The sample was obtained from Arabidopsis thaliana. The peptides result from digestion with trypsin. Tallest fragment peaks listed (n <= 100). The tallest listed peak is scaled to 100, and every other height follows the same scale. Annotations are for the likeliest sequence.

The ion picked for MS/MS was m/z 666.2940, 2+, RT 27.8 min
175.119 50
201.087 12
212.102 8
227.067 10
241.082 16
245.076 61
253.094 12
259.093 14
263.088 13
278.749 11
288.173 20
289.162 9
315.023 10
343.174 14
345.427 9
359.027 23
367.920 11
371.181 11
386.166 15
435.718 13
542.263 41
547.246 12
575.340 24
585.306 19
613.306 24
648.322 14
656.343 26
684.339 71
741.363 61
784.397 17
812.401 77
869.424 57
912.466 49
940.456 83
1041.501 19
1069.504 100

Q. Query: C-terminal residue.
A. Aspartate, written D.

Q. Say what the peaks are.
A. y(2) 263.088 | b(3) 343.174 | b(5) 542.263 | b(6) 613.306 | b(7) 684.339 | b(8) 741.363 | b(8)^2+ 371.181 | b(9) 812.401 | b(10) 869.424 | b(11) 940.456 | b(12) 1069.504 | y(2)-H2O 245.076 | a(7) 656.343 | a(11) 912.466 | a(12) 1041.501 | internal-AE 201.087 | internal-EE-H2O 241.082 | internal-EE 259.093 | internal-DAAQ 386.166

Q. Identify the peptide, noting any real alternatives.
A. RDAAQAAGAGAEED, probability 99%

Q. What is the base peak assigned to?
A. m/z 1069.504 represents b(12), namely the first 12 residues (RDAAQAAGAGAE), charge 1+.